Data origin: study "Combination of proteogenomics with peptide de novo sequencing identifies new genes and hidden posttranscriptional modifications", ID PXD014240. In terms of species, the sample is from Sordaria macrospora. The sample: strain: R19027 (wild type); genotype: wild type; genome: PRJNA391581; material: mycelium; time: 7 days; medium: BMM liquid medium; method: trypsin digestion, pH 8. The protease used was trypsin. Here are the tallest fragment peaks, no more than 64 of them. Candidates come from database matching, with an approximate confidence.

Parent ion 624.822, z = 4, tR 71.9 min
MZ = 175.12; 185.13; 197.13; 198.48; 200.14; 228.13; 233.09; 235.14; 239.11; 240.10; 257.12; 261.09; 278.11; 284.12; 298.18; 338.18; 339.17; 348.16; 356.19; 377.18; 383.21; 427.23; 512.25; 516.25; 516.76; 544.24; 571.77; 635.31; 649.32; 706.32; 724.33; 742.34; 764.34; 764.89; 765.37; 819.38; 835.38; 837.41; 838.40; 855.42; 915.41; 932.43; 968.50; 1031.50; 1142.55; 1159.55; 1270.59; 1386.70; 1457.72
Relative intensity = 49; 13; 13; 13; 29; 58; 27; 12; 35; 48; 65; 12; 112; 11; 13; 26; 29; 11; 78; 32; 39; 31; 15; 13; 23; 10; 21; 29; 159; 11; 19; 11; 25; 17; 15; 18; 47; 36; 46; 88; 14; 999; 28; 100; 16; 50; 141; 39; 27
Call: YNVYTTLLAAVQQVPADHEAHR [almost certain, 99%]
Mods: none | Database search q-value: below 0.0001 | Species: Sordaria macrospora
Annotated peaks:
- 175.12: y1
- 185.13: int. LA
- 197.13: int. VP
- 200.14: int. VQ-CO
- 228.13: int. VQ
- 257.12: int. QQ
- 261.09: b2-NH3
- 278.11: b2
- 284.12: int. PAD
- 356.19: int. VQQ
- 377.18: b3
- 383.21: y3
- 427.23: int. AVQQ
- 512.25: y4
- 516.25: y9^2
- 571.77: y10-NH3^2
- 635.31: y11-H2O^2
- 649.32: y5
- 724.33: b6-H2O
- 742.34: b6
- 764.34: y6
- 764.89: y14^2
- 835.38: y7
- 837.41: b7-H2O
- 838.40: b7-NH3
- 855.42: b7
- 915.41: y8-NH3
- 932.43: y8
- 968.50: b8
- 1031.50: y9
- 1142.55: y10-NH3
- 1159.55: y10
- 1270.59: y11-NH3
- 1386.70: y12
- 1457.72: y13